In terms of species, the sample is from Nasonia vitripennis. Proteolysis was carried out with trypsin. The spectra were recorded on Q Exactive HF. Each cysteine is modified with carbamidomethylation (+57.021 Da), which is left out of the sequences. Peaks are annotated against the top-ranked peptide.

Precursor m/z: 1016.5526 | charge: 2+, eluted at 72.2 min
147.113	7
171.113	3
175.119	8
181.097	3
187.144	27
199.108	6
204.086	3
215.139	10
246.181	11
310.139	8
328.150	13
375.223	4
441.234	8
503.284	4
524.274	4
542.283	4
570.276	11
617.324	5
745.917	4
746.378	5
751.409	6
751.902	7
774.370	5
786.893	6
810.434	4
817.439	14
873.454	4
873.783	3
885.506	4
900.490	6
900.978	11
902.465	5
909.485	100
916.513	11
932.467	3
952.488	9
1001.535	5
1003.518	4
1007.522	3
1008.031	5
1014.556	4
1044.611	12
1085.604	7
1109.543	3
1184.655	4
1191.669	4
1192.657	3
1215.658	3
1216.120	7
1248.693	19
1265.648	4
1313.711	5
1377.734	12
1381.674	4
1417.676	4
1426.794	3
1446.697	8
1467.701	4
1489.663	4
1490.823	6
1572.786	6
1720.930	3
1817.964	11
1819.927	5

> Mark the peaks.
147.113	y1
246.181	y2
375.223	y3
503.284	y5
617.324	y6
817.439	y8
916.513	y9
1044.611	y10
1191.669	y11
1248.693	y12
1377.734	y13
1490.823	y14
745.917	y14++
810.434	y15++
1817.964	y17
909.485	y17++
215.139	b2
542.283	b5
1215.658	b11
900.490	y17-H2O++
900.978	y17-NH3++
524.274	b5-H2O
187.144	a2
1008.031	parent-NH3++
171.113	int PT-CO
181.097	int PT-H2O
199.108	int PT
310.139	int PTE-H2O
328.150	int PTE
441.234	int IPTE
570.276	int PTELE

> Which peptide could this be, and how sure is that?
  TIPTELEGFKVSLNGAEVK [99%]

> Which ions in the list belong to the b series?
b2, b5 and b11.